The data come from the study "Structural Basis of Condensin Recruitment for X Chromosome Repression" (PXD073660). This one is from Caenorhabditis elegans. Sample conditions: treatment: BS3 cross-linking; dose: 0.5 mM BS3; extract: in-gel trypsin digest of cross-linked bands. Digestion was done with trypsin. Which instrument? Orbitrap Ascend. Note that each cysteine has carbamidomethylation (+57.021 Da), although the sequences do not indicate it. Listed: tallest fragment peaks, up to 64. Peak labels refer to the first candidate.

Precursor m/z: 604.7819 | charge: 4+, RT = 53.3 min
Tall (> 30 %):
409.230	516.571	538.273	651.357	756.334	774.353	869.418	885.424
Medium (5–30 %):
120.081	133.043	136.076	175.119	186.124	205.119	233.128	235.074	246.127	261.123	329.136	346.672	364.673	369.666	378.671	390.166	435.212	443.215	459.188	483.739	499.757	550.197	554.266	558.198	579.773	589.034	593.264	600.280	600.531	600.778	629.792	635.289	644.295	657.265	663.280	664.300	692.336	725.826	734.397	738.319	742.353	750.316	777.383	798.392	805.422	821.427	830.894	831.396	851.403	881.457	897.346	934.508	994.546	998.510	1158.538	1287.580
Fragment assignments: 133.043 imm. C(cam), 136.076 imm. Y, 175.119 y1+, 205.119 y3++, 233.128 internal PY-CO, 235.074 internal SM(+15.99), 261.123 internal PY, 329.136 b6++, 369.666 b7-H2O++, 378.671 b7++, 390.166 internal PYE, 409.230 y3+, 435.212 b8++, 443.215 y7++, 483.739 b9++, 499.757 y8++, 516.571 y12+++, 538.273 y4+, 550.197 internal PYEC, 554.266 y13+++, 558.198 b5+, 579.773 y9++, 593.264 b6-CH4SO+, 600.280 prec-H2O++++, 600.531 prec-NH3++++, 600.778 prec-NH3++++ isotope, 629.792 b11++, 635.289 y10-H2O++, 644.295 y10++, 651.357 y5+, 657.265 b6+, 663.280 internal PYECI, 692.336 b7-CH4SO+, 725.826 y11++, 734.397 y6-CH4SO+, 738.319 b7-H2O+, 742.353 y12-CH4SO++, 750.316 internal PYECIS, 756.334 b7+, 774.353 y12++, 798.392 y6+, 805.422 b8-CH4SO+, 821.427 y7-CH4SO+, 830.894 y13++, 831.396 y13++ isotope, 851.403 b8-H2O+, 869.418 b8+, 885.424 y7+, 934.508 y8-CH4SO+, 998.510 y8+, 1158.538 y9+, 1287.580 y10+
Match: M(+15.99)TDGHVVLPYECISM(+15.99)IEPHR
Probability correct: 0.99
Chemical formula: C103H162N28O33S3
Precursor error: -1.5 ppm
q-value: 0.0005
Protein match: Chromosome condensation protein dpy-27 (dpy-27, P48996)
Taxon: Caenorhabditis elegans